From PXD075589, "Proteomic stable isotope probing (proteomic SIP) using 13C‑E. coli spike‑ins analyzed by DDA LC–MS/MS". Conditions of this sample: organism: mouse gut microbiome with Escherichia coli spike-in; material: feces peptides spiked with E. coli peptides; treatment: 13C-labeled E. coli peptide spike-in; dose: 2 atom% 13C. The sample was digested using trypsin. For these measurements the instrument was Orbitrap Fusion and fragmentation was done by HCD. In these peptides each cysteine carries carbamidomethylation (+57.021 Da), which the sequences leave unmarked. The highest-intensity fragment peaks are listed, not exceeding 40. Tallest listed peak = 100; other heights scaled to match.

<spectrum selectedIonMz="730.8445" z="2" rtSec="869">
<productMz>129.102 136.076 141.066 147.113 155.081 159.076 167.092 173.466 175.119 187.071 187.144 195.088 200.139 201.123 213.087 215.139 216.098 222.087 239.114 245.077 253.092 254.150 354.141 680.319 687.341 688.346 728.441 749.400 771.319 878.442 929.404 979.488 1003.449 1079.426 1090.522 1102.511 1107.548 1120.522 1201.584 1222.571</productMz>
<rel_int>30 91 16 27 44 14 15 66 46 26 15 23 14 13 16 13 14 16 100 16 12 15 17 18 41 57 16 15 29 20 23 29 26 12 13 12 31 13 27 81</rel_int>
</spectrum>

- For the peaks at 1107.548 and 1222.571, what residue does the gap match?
  The residue matching the gap of 115.023 is aspartate (D), residue mass 115.027.

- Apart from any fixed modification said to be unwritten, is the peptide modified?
  No, there is none to report.

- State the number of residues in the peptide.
  Its length is 13 residues.

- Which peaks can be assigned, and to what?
  175.12 = y1, 239.11 = b2, 354.14 = b3, 680.32 = y12^2, 749.40 = y7, 878.44 = y8, 979.49 = y9, 1090.52 = y10-NH3, 1107.55 = y10, 1222.57 = y11

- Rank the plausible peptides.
  THDQTEAMTLGTR
Certainty: very high

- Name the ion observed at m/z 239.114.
  m/z 239.114 corresponds to b2, i.e. the first 2 residues (TH), charge 1+.

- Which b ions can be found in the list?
  b2 and b3.

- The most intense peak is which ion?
  It is b2 at m/z 239.114: the first 2 residues (TH), charge 1+.